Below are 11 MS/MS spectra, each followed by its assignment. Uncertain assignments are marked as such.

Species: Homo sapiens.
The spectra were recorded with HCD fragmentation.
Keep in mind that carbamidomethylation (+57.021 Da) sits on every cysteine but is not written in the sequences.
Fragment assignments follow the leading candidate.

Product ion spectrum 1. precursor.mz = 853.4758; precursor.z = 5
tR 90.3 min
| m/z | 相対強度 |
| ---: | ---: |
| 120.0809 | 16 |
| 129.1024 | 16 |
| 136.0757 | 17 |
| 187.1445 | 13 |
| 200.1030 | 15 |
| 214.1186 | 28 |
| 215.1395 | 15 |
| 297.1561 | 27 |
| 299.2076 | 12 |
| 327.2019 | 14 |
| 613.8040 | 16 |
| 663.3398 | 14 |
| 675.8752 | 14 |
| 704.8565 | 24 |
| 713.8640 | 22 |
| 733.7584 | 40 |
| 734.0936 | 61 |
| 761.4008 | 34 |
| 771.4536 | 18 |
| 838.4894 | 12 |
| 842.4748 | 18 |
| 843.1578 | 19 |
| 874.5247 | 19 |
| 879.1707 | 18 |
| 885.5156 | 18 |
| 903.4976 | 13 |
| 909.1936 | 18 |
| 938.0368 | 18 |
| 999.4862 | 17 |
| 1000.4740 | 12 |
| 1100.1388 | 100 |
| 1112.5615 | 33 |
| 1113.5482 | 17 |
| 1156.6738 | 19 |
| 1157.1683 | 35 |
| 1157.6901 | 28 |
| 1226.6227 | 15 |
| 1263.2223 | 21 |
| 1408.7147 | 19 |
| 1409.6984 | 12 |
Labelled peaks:
| m/z | ion |
|---|---|
| 187.1445 | int(TI-CO) |
| 200.1030 | int(AQ) |
| 214.1186 | int(GGV) |
| 215.1395 | int(TI) |
| 327.2019 | int(LGGV) |
| 613.8040 | b11^2 |
| 663.3398 | b12^2 |
| 675.8752 | y12^2 |
| 704.8565 | b13-H2O^2 |
| 713.8640 | b13^2 |
| 733.7584 | y20^3 |
| 734.0936 | y20^3+i |
| 761.4008 | b14-H2O^2 |
| 771.4536 | y21^3 |
| 838.4894 | y15^2 |
| 842.4748 | y24^3 |
| 938.0368 | y17^2 |
| 999.4862 | b8 |
| 1100.1388 | y20^2 |
| 1112.5615 | b9 |
| 1156.6738 | y21^2 |
| 1157.1683 | y21^2+i |
| 1226.6227 | b11 |
| 1263.2223 | y24^2 |
| 1408.7147 | b13-H2O |
| 1409.6984 | b13-NH3 |
Candidate: [Carbamyl]-NDEELNKLLGGVTIAQGGVLPNIQAVLLPKKTESHKPGKN
P(correct): 0.90
Not ruled out: none in contention
Molecular formula: C187H316N54O59
Bonds covered: 11 of 39
Measured neutral mass: 4262.343 Da
Residues whose order the peaks leave open: N1-L8, I14-Q16, G17-V19, P21-I23, Q24-A25, V26-L28, P29-N40

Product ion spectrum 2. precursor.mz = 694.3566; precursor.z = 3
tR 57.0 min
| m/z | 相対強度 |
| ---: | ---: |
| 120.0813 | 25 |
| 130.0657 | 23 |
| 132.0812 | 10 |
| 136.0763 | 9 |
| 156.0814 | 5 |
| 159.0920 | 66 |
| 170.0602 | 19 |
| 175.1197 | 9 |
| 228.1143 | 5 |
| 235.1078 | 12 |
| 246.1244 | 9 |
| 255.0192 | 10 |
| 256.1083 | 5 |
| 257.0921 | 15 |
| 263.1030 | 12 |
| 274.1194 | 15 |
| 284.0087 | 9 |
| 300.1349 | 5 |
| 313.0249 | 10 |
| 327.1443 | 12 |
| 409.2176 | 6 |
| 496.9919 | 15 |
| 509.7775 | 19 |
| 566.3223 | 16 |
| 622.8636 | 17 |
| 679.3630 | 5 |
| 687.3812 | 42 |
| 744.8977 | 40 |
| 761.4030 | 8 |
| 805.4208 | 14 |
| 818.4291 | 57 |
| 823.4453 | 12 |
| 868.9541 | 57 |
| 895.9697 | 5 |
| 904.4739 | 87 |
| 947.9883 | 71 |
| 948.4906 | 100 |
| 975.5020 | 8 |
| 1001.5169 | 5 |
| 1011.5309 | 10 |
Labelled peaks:
| m/z | ion |
|---|---|
| 120.0813 | F immonium |
| 159.0920 | W immonium |
| 175.1197 | y1 |
| 235.1078 | int(FS) |
| 246.1244 | a2 |
| 256.1083 | b2-H2O |
| 263.1030 | int(FD) |
| 274.1194 | b2 |
| 327.1443 | b3-H2O |
| 409.2176 | y3 |
| 509.7775 | y9^2 |
| 566.3223 | y10^2 |
| 622.8636 | y11^2 |
| 687.3812 | y12^2 |
| 744.8977 | y13^2 |
| 805.4208 | y7 |
| 818.4291 | y14^2 |
| 868.9541 | y15^2 |
| 895.9697 | y16-NH3^2 |
| 904.4739 | y16^2 |
| 947.9883 | y17^2 |
| 948.4906 | y17^2+i |
| 1001.5169 | y9-NH3 |
Candidate: WSATFDELIGRPIGEFSR
P(correct): 0.99
Not ruled out: none in contention
Molecular formula: C95H141N25O28
Bonds covered: 12 of 17
Measured neutral mass: 2080.048 Da
Residues whose order the peaks leave open: G10-R11, P12-E15, F16-S17

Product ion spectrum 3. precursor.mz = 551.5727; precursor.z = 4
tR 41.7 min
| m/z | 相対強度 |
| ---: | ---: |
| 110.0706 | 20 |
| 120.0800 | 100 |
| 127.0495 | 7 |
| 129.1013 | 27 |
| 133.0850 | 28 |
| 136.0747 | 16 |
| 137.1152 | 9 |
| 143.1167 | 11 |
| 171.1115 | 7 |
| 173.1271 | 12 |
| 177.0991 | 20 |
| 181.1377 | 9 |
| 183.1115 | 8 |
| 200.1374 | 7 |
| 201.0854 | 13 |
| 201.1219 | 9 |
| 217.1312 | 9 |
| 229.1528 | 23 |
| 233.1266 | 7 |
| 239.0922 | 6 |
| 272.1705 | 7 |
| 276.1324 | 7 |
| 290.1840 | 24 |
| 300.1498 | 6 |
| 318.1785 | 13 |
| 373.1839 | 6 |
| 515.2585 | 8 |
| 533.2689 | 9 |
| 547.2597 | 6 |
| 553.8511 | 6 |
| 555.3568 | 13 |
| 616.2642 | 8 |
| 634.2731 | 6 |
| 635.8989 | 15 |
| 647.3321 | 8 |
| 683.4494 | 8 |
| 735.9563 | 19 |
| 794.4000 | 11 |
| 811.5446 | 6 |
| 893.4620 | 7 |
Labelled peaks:
| m/z | ion |
|---|---|
| 120.0800 | F immonium |
| 136.0747 | Y immonium |
| 233.1266 | a2 |
| 272.1705 | y2 |
| 553.8511 | y10-NH3^2 |
| 555.3568 | y5 |
| 616.2642 | b6-H2O |
| 634.2731 | b6 |
| 635.8989 | y11^2 |
| 683.4494 | y6 |
| 735.9563 | y13^2 |
| 811.5446 | y7 |
Candidate: PYTGQSVSLFQALKKGLIPR
P(correct): 0.90
Not ruled out: none in contention
Molecular formula: C102H167N27O27
Bonds covered: 7 of 19
Measured neutral mass: 2202.262 Da
Residues whose order the peaks leave open: P1-S6, S8-L9, F10-L13, G16-I18, P19-R20

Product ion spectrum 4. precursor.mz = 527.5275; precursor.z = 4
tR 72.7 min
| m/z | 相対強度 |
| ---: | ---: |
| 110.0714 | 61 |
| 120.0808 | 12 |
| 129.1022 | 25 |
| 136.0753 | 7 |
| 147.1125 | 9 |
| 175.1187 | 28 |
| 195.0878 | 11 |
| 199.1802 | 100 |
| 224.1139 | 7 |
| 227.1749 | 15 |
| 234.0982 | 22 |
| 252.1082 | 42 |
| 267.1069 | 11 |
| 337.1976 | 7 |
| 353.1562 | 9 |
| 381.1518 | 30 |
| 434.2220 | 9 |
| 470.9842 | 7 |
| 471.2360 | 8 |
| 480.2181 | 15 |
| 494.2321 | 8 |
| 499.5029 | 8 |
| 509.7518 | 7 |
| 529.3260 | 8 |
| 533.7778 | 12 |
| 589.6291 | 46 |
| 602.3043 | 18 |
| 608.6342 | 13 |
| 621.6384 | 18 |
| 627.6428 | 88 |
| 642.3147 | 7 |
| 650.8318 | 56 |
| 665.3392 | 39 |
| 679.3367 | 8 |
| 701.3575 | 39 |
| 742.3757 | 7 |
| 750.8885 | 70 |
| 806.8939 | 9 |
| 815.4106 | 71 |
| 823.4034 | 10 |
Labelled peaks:
| m/z | ion |
|---|---|
| 110.0714 | H immonium |
| 136.0753 | Y immonium |
| 175.1187 | y1 |
| 195.0878 | int(GH) |
| 199.1802 | a2 |
| 227.1749 | b2 |
| 252.1082 | int(GGH) |
| 267.1069 | int(HE) |
| 381.1518 | int(GGHE) |
| 434.2220 | y11^3 |
| 470.9842 | y17^4 |
| 471.2360 | y17^4+i |
| 533.7778 | y9^2 |
| 589.6291 | y15^3 |
| 602.3043 | y10^2 |
| 608.6342 | y16^3 |
| 627.6428 | y17^3 |
| 642.3147 | y11-NH3^2 |
| 650.8318 | y11^2 |
| 665.3392 | y18^3 |
| 701.3575 | y12^2 |
| 742.3757 | y13-NH3^2 |
| 750.8885 | y13^2 |
| 806.8939 | y14-NH3^2 |
| 815.4106 | y14^2 |
Candidate: IIGGHEVTPHSRPYMASVR
P(correct): 0.99
Not ruled out: none in contention
Molecular formula: C92H147N29O26S
Bonds covered: 11 of 18
Measured neutral mass: 2106.081 Da
Residues whose order the peaks leave open: S11-V18

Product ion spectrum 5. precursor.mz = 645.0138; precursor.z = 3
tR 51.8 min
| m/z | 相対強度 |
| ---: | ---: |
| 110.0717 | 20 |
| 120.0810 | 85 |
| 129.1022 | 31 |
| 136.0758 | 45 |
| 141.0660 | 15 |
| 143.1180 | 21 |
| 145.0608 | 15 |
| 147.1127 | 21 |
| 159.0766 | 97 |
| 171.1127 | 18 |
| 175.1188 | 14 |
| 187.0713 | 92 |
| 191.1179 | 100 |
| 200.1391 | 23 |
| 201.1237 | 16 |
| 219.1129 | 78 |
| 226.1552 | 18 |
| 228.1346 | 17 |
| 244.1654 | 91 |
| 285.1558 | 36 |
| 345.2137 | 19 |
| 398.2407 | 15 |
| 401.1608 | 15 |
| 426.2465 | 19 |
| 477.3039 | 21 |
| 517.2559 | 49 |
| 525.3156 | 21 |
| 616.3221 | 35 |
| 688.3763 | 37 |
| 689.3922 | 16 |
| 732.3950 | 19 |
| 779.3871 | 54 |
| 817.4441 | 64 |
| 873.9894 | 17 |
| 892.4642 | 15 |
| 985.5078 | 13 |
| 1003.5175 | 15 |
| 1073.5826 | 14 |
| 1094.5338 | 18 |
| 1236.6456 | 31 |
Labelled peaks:
| m/z | ion |
|---|---|
| 129.1022 | y1-H2O |
| 136.0758 | Y immonium |
| 147.1127 | y1 |
| 159.0766 | a2 |
| 187.0713 | b2 |
| 226.1552 | y2-H2O |
| 244.1654 | y2 |
| 285.1558 | int(GLN) |
| 345.2137 | y3 |
| 398.2407 | int(LGLN) |
| 732.3950 | y12^2 |
| 817.4441 | y14^2 |
| 873.9894 | y15^2 |
| 1073.5826 | y9 |
| 1236.6456 | y10 |
Candidate: DALGLNIYEKDDKLTPK
P(correct): 0.99
Not ruled out: none in contention
Molecular formula: C86H141N21O29
Bonds covered: 8 of 16
Measured neutral mass: 1932.020 Da
Residues whose order the peaks leave open: D1-A2, G4-L5, N6-I7, E9-L14

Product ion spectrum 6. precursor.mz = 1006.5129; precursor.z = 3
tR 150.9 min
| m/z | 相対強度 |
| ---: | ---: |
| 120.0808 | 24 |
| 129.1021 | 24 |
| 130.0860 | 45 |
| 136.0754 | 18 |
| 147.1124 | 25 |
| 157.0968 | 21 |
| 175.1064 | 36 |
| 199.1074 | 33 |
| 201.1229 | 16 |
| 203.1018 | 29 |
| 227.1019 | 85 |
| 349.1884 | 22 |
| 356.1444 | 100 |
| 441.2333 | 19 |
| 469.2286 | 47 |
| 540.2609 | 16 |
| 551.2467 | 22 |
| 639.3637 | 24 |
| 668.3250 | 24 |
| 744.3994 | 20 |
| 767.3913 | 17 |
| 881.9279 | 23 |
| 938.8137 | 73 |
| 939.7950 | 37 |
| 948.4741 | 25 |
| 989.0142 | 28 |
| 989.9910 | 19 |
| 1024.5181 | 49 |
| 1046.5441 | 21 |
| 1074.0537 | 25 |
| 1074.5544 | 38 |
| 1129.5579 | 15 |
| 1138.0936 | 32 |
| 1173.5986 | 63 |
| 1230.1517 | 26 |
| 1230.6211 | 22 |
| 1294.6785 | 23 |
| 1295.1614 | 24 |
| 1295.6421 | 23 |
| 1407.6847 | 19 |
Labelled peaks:
| m/z | ion |
|---|---|
| 129.1021 | y1-H2O |
| 130.0860 | y1-NH3 |
| 147.1124 | y1 |
| 175.1064 | a2 |
| 203.1018 | b2 |
| 349.1884 | y3 |
| 356.1444 | int(PEE) |
| 469.2286 | int(PEEI) |
| 540.2609 | int(PEEIA) |
| 551.2467 | y5 |
| 668.3250 | int(PEEIAQ) |
| 881.9279 | y17^2 |
| 938.8137 | y27^3 |
| 948.4741 | y9 |
| 989.0142 | y19^2 |
| 1024.5181 | y20^2 |
| 1074.0537 | y21^2 |
| 1074.5544 | y21^2+i |
| 1129.5579 | y22-NH3^2 |
| 1138.0936 | y22^2 |
| 1173.5986 | y23^2 |
| 1230.1517 | y24^2 |
| 1294.6785 | y25^2 |
Candidate: TTPEEIAQVATISANGDKEIGNIISDAMK at M+1
P(correct): 0.90
Not ruled out: none in contention
Molecular formula: C127H214N34O48S
Bonds covered: 13 of 28
Measured neutral mass: 3016.517 Da (M+1 peak)
Residues whose order the peaks leave open: P3-E4, T11-I12, S13-I20, G21-I24, S25-D26, A27-M28

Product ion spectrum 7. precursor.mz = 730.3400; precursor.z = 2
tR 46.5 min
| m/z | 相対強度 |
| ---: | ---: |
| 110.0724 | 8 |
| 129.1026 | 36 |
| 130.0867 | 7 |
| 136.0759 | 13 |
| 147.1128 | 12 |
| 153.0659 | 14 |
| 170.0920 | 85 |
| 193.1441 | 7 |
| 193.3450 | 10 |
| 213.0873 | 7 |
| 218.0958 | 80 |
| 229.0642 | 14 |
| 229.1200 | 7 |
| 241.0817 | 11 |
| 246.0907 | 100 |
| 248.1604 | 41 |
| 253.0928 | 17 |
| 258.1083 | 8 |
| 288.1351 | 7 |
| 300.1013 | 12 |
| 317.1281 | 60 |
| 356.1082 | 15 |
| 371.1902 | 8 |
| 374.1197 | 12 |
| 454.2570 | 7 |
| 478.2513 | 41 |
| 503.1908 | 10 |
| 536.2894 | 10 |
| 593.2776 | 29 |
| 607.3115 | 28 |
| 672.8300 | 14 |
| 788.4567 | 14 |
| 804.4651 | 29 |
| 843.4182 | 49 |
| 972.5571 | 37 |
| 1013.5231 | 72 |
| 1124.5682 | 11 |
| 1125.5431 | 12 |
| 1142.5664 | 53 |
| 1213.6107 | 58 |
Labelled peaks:
| m/z | ion |
|---|---|
| 110.0724 | H immonium |
| 129.1026 | y1-H2O |
| 130.0867 | y1-NH3 |
| 147.1128 | y1 |
| 218.0958 | a2 |
| 229.0642 | b2-NH3 |
| 246.0907 | b2 |
| 248.1604 | y2 |
| 253.0928 | int(HD) |
| 258.1083 | int(AEG) |
| 300.1013 | b3-NH3 |
| 317.1281 | b3 |
| 371.1902 | int(AEGI) |
| 478.2513 | y4 |
| 503.1908 | b5 |
| 593.2776 | y5 |
| 607.3115 | y11^2 |
| 672.8300 | y12^2 |
| 843.4182 | y7 |
| 1013.5231 | y9 |
| 1124.5682 | y10-H2O |
| 1125.5431 | y10-NH3 |
| 1142.5664 | y10 |
| 1213.6107 | y11 |
Candidate: NMAEGIIHDTETK at M+1
P(correct): 0.90
Not ruled out: none in contention
Molecular formula: C60H99N17O23S
Bonds covered: 10 of 12
Measured neutral mass: 1458.665 Da (M+1 peak)
Residues whose order the peaks leave open: I7-H8, T10-E11

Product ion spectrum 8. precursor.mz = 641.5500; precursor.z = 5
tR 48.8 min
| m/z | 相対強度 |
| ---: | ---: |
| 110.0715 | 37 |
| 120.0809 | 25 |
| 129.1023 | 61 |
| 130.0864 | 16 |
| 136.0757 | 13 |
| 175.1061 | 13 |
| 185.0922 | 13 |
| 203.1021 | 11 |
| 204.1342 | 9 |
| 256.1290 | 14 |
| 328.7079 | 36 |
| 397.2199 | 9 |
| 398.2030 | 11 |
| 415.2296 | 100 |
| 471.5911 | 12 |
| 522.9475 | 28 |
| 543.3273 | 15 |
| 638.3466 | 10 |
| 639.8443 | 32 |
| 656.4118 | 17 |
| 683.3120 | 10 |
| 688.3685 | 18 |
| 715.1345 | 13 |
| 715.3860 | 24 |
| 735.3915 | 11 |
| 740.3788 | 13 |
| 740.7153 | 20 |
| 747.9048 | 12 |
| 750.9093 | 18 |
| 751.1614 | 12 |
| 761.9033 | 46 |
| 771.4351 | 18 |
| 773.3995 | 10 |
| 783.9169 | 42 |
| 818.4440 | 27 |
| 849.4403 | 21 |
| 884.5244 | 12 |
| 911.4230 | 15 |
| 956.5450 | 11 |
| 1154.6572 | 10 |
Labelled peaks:
| m/z | ion |
|---|---|
| 110.0715 | H immonium |
| 120.0809 | F immonium |
| 129.1023 | y1-H2O |
| 130.0864 | y1-NH3 |
| 136.0757 | Y immonium |
| 204.1342 | y2 |
| 328.7079 | y6^2 |
| 397.2199 | y4-H2O |
| 398.2030 | y4-NH3 |
| 415.2296 | y4 |
| 471.5911 | y12^3 |
| 522.9475 | y14^3 |
| 543.3273 | y5 |
| 638.3466 | y11^2 |
| 656.4118 | y6 |
| 683.3120 | int(PGHYEV) |
| 735.3915 | y13^2 |
| 771.4351 | y7 |
| 783.9169 | y14^2 |
| 884.5244 | y8 |
Candidate: [Acetyl]-KHSATPFLKVEPFLPGHYEVLDLKPNGK
P(correct): 0.90
Not ruled out: none in contention
Molecular formula: C151H231N37O40
Bonds covered: 10 of 27
Measured neutral mass: 3202.714 Da
Residues whose order the peaks leave open: K1-L14, Y18-V20, P25-N26, G27-K28

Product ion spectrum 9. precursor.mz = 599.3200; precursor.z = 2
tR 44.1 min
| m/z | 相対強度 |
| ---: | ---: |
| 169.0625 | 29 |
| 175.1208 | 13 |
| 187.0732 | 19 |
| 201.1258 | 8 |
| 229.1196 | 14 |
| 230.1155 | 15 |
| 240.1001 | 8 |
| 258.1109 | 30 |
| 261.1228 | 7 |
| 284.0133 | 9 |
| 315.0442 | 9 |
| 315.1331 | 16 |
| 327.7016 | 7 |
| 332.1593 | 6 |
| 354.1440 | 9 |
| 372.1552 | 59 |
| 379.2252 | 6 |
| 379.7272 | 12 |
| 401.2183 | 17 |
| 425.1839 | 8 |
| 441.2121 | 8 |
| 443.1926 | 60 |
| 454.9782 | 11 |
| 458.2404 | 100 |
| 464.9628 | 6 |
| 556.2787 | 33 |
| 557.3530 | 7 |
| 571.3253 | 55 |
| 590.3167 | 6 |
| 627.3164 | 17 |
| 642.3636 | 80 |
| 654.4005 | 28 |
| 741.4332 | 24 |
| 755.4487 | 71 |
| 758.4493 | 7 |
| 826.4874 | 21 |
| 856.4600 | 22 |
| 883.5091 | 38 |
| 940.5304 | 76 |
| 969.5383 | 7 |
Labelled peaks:
| m/z | ion |
|---|---|
| 169.0625 | b2-H2O |
| 175.1208 | y1 |
| 187.0732 | b2 |
| 230.1155 | a3 |
| 240.1001 | b3-H2O |
| 258.1109 | b3 |
| 315.1331 | b4 |
| 354.1440 | b5-H2O |
| 372.1552 | b5 |
| 401.2183 | y3 |
| 425.1839 | b6-H2O |
| 441.2121 | y4-NH3 |
| 443.1926 | b6 |
| 458.2404 | y4 |
| 556.2787 | b7 |
| 571.3253 | y5 |
| 590.3167 | precursor-H2O^2 |
| 627.3164 | b8 |
| 642.3636 | y6 |
| 755.4487 | y7 |
| 826.4874 | y8 |
| 883.5091 | y9 |
| 940.5304 | y10 |
Candidate: [Acetyl]-SGAGGALALGPER
P(correct): 0.99
Not ruled out: none in contention
Molecular formula: C50H84N16O18
Bonds covered: 10 of 12
Measured neutral mass: 1196.625 Da
Residues whose order the peaks leave open: S1-G2, P11-E12

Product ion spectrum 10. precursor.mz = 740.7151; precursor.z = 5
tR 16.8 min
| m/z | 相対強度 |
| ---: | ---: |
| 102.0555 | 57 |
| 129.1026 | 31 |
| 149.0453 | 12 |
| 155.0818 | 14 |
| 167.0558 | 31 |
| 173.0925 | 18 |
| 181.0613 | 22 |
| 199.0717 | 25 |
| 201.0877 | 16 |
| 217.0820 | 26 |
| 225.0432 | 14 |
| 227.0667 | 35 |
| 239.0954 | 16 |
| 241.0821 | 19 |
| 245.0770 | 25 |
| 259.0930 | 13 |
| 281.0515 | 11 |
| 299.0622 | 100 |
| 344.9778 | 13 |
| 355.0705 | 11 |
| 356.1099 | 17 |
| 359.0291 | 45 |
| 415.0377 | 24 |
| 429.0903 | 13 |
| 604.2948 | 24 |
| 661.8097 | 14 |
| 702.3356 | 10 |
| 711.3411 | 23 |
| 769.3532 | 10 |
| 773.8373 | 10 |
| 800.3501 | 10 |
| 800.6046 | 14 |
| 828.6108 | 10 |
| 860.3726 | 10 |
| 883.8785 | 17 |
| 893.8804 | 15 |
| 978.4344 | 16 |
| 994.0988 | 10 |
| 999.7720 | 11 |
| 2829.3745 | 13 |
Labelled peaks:
| m/z | ion |
|---|---|
| 102.0555 | a1 |
| 217.0820 | a2 |
| 227.0667 | b2-H2O |
| 245.0770 | b2 |
| 356.1099 | b3-H2O |
| 604.2948 | y10^2 |
| 661.8097 | y11^2 |
| 702.3356 | y12-H2O^2 |
| 711.3411 | y12^2 |
| 883.8785 | y15^2 |
| 893.8804 | b17-H2O^2 |
| 978.4344 | y8 |
| 999.7720 | y27^3 |
Candidate: EDEEAESATGKRAAEDDEDDDVDTKKQKTDEDD
P(correct): 0.60
Not ruled out: other (prob. 0.40)
Measured neutral mass: 3698.539 Da

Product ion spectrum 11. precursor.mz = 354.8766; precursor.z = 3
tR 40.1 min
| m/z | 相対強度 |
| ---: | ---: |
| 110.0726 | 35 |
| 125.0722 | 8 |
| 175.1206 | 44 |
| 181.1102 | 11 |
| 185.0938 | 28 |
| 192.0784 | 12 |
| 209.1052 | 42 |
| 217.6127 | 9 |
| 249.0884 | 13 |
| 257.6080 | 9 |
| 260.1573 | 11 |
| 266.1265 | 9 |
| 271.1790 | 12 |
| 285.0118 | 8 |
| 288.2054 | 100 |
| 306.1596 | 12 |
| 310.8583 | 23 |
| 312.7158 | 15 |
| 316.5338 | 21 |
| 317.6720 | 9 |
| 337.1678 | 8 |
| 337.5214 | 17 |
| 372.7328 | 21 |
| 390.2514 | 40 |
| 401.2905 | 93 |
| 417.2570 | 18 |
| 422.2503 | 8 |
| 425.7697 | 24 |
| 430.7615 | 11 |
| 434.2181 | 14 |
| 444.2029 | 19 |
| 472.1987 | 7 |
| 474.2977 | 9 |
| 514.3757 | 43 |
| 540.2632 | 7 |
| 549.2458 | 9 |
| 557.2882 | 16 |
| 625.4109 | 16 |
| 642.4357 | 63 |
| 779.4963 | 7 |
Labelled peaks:
| m/z | ion |
|---|---|
| 110.0726 | H immonium |
| 175.1206 | y1 |
| 181.1102 | int(AH-CO) |
| 185.0938 | a2 |
| 209.1052 | int(AH) |
| 266.1265 | int(HQ) |
| 271.1790 | y2-NH3 |
| 288.2054 | y2 |
| 306.1596 | int(PAH) |
| 316.5338 | y8^3 |
| 337.1678 | int(AHQ) |
| 390.2514 | y6^2 |
| 401.2905 | y3 |
| 417.2570 | y7-NH3^2 |
| 425.7697 | y7^2 |
| 434.2181 | int(PAHQ) |
| 474.2977 | y8^2 |
| 514.3757 | y4 |
| 549.2458 | b5 |
| 625.4109 | y5-NH3 |
| 642.4357 | y5 |
| 779.4963 | y6 |
Candidate: DPAHQLLLR
P(correct): 0.99
Not ruled out: none in contention
Molecular formula: C47H79N15O13
Bonds covered: 8 of 8
Measured neutral mass: 1061.608 Da
Residues whose order the peaks leave open: none